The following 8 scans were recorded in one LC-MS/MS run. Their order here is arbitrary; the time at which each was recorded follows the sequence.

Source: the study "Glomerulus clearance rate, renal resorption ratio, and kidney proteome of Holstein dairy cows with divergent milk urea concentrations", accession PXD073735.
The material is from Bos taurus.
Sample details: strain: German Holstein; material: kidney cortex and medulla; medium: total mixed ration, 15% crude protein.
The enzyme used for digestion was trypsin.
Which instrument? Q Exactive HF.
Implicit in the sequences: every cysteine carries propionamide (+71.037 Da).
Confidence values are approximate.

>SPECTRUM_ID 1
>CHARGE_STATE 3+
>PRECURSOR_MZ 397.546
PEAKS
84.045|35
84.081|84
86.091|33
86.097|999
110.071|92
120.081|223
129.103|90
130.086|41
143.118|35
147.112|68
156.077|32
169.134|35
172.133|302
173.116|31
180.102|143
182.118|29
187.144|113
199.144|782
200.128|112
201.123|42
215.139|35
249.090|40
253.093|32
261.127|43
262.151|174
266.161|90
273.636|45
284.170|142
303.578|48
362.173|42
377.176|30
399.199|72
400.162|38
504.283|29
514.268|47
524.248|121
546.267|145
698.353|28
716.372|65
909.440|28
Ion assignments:
- 84.081: imm. K-NH3
- 86.097: imm. L/I
- 110.071: imm. H
- 120.081: imm. F
- 129.103: y1-H2O
- 130.086: y1-NH3
- 147.112: y1
- 187.144: internal-TL-CO
- 215.139: internal-TL
- 249.090: internal-M[+15.9949]T
- 253.093: internal-DH
- 261.127: b2
- 266.161: y2-H2O
- 273.636: y4^2+
- 284.170: y2
- 362.173: b3
- 399.199: y3
- 400.162: internal-FDH
- 514.268: b5-H2O
- 546.267: y4
- 698.353: y6-H2O
- 716.372: y6
Call: LM[+15.9949]TLGIFDHK
Estimated confidence: very high
Recorded at 50.4 min

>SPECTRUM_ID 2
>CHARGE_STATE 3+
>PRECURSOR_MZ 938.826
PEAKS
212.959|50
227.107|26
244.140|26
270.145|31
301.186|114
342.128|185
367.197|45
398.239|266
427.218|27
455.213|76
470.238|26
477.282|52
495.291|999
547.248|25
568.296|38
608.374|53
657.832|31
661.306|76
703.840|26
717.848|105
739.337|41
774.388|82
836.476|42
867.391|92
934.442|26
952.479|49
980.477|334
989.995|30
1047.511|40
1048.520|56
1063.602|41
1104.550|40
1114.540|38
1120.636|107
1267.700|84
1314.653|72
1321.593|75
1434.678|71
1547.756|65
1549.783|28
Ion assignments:
- 227.107: b4-NH3^2+
- 244.140: b2
- 301.186: y3
- 342.128: internal-PED
- 398.239: y4
- 455.213: internal-LPED
- 470.238: b4
- 495.291: y5
- 568.296: internal-PEDLL
- 608.374: y6
- 661.306: b13^2+
- 717.848: b14^2+
- 739.337: b7
- 774.388: b15^2+
- 836.476: y8
- 867.391: b9
- 952.479: a10
- 980.477: b10
- 989.995: b19^2+
- 1047.511: b20^2+
- 1063.602: y10
- 1120.636: y11
- 1267.700: y12
- 1321.593: b13
- 1434.678: b14
- 1547.756: b15
Call: SRPEGPDGALPEDLLFGNLDLLPPPGK
Estimated confidence: very high
Recorded at 82.1 min

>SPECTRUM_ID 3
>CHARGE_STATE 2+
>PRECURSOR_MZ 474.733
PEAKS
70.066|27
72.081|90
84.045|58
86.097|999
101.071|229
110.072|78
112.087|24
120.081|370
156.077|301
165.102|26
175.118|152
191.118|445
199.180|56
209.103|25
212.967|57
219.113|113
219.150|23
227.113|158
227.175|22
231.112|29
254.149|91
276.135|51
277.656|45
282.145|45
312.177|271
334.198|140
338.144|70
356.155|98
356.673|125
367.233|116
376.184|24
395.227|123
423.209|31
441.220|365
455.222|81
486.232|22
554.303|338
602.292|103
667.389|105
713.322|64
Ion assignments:
- 72.081: imm. V
- 84.045: imm. E-H2O
- 101.071: imm. Q
- 110.072: imm. H
- 120.081: imm. F
- 156.077: y1
- 191.118: a2
- 209.103: y2-H2O
- 219.113: b2
- 227.113: y2
- 338.144: y3-H2O
- 356.155: y3
- 356.673: y6-H2O^2+
- 376.184: internal-FVE
- 455.222: y4
- 602.292: y5
- 713.322: y6-NH3
Call: AFQFVEAH
Estimated confidence: very high
Recorded at 45.2 min

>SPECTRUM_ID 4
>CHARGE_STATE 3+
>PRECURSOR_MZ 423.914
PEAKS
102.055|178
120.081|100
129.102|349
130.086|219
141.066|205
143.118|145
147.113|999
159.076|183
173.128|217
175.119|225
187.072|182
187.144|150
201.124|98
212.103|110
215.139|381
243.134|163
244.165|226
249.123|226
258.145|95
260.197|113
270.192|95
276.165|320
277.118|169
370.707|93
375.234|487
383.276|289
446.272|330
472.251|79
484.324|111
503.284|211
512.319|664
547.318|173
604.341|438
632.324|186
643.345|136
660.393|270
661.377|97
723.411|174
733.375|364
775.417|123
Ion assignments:
- 102.055: imm. E
- 175.119: y1
- 270.192: b2
- 276.165: y2
- 370.707: y7-H2O^2+
- 375.234: y3
- 383.276: b3
- 446.272: y4
- 484.324: a4
- 512.319: b4
- 547.318: y5
- 643.345: y6-H2O
- 723.411: b6
Call: RLIEPNTAVTR
Estimated confidence: very high
Recorded at 27.0 min

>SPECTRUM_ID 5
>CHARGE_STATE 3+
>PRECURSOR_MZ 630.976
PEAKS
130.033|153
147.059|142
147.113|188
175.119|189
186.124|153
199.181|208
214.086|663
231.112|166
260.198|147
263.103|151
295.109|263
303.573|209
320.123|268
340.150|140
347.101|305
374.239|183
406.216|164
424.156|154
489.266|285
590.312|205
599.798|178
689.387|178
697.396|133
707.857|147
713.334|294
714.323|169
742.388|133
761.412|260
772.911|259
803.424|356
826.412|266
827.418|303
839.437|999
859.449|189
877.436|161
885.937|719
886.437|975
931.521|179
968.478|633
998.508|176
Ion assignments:
- 147.059: a1
- 147.113: y1
- 260.198: y2
- 347.101: b3
- 374.239: y3
- 489.266: y4
- 590.312: y5
- 689.387: y6
- 707.857: y12-NH3^2+
- 772.911: y13^2+
- 803.424: y7
- 931.521: y8
Call: CGDLEEELKNVTN[+0.9840]NLK
Estimated confidence: high
Alternatives: CGDLEEELKNVTNN[+0.9840]LK [very low]
Recorded at 57.6 min

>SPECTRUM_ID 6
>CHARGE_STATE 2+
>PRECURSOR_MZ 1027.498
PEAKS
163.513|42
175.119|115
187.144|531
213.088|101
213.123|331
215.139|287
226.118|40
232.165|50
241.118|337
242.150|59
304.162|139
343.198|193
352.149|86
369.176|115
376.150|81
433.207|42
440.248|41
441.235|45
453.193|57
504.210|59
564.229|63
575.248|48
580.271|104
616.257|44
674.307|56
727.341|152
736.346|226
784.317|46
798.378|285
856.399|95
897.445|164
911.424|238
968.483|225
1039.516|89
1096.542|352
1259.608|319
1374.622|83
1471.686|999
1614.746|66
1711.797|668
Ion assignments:
- 175.119: y1
- 187.144: a2
- 213.088: internal-PD
- 213.123: internal-PE[+14.0157]-CO
- 215.139: b2
- 226.118: internal-QP
- 241.118: internal-PE[+14.0157]
- 242.150: internal-LQ
- 304.162: y2
- 343.198: b3
- 369.176: internal-QPE[+14.0157]
- 376.150: internal-PDY
- 433.207: y3
- 440.248: b4
- 504.210: internal-PDYGA
- 575.248: internal-PDYGAA
- 580.271: y4
- 616.257: internal-PE[+14.0157]PDY
- 727.341: y5
- 736.346: y13^2+
- 798.378: y6
- 856.399: y15^2+
- 897.445: y7
- 911.424: y16-H2O^2+
- 968.483: y8
- 1039.516: y9
- 1096.542: y10
- 1259.608: y11
- 1374.622: y12
- 1471.686: y13
- 1614.746: y14
- 1711.797: y15
Call: TLQPE[+14.0157]PDYGAAVAFFEER
Estimated confidence: high
Recorded at 79.5 min

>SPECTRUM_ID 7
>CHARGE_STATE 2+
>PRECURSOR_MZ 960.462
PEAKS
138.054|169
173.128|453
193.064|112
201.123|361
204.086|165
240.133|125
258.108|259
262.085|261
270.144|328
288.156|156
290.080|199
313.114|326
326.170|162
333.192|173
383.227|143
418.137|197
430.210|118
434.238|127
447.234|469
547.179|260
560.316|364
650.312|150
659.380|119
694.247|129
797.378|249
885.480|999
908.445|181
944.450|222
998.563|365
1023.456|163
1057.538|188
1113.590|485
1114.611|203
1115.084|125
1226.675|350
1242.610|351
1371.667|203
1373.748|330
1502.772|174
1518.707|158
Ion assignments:
- 258.108: internal-QE
- 262.085: a2
- 290.080: b2
- 326.170: internal-DLP
- 333.192: y2
- 418.137: b3
- 430.210: y3-NH3
- 434.238: y7-H2O^2+
- 447.234: y3
- 547.179: b4
- 560.316: y4
- 659.380: y5
- 694.247: b5
- 885.480: y7
- 998.563: y8
- 1113.590: y9
- 1226.675: y10
- 1373.748: y11
- 1502.772: y12
Call: N[+0.9840]CQEFLDLPEVINWK
Estimated confidence: very high
Recorded at 83.3 min

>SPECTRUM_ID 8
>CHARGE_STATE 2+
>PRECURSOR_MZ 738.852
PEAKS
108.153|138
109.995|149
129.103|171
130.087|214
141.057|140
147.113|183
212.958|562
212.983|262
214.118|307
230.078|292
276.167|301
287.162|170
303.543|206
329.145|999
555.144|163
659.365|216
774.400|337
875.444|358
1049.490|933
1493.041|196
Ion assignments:
- 129.103: y1-H2O
- 130.087: y1-NH3
- 147.113: y1
- 214.118: b2
- 230.078: internal-ND
- 329.145: b3
- 659.365: y6
- 774.400: y7
- 875.444: y8
- 1049.490: y9
Call: VNDVCTN[+0.9840]GQDLVK
Estimated confidence: very high
Recorded at 37.0 min